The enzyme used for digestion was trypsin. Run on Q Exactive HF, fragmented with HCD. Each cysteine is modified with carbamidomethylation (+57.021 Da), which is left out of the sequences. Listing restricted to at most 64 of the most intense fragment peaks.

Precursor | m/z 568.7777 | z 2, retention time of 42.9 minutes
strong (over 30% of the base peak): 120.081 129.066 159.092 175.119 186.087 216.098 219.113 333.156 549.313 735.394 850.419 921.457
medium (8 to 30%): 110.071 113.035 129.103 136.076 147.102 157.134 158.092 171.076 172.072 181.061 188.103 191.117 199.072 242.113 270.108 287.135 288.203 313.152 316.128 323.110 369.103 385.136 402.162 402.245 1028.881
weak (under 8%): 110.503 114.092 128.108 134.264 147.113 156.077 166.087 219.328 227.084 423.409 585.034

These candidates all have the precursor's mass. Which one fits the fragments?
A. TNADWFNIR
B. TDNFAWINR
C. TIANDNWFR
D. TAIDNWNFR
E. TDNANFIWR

A fits best.

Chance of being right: 99%
Matched peaks: 120.081 (imm(F)) | 158.092 (y1-NH3+) | 159.092 (imm(W)) | 175.119 (y1+) | 186.087 (int NA) | 188.103 (a2+) | 199.072 (b2-NH3+) | 216.098 (b2+) | 270.108 (b3-NH3+) | 287.135 (b3+) | 288.203 (y2+) | 385.136 (b4-NH3+) | 402.162 (b4+) | 402.245 (y3+) | 549.313 (y4+) | 735.394 (y5+) | 850.419 (y6+) | 921.457 (y7+)